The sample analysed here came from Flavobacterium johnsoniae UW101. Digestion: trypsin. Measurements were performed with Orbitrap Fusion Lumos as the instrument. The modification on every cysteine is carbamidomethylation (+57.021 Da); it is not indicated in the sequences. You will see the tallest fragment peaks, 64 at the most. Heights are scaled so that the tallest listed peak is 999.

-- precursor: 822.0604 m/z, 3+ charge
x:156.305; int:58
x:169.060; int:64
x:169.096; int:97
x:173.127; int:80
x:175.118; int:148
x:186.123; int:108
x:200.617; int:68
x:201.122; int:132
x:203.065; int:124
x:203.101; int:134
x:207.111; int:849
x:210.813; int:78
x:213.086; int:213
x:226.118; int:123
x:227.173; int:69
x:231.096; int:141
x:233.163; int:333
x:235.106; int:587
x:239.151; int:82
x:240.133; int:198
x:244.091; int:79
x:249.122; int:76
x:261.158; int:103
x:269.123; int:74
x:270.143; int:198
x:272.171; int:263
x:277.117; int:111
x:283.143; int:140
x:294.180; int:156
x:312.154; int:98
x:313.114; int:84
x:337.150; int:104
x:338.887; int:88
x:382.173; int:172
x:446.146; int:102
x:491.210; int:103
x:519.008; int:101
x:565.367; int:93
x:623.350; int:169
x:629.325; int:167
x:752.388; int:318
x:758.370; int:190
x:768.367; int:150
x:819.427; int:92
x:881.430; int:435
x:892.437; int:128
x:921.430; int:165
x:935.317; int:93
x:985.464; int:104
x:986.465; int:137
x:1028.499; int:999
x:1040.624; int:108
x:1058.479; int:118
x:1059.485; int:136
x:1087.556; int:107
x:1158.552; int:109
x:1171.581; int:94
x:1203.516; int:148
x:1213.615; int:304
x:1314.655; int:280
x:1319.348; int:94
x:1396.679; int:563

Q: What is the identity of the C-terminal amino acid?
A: The residue is lysine (K).

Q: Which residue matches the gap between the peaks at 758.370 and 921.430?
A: Spacing 163.060 -> tyrosine (Y), residue mass 163.063.

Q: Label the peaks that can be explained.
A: a2 at 207.111; b2 at 235.106; y2 at 294.180; b3 at 382.173; int DSDQ at 446.146; y5 at 629.325; y6 at 758.370; int PQIHYE at 768.367; y7 at 921.430; y16(2+) at 985.464; y8 at 1058.479; y8+i at 1059.485; y9 at 1171.581; y11 at 1396.679

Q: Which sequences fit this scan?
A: AYFLDSDQKPQIHYEFSTFK - 0.99

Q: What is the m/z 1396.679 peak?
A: m/z 1396.679: y11, the last 11 residues (PQIHYEFSTFK), charge 1+.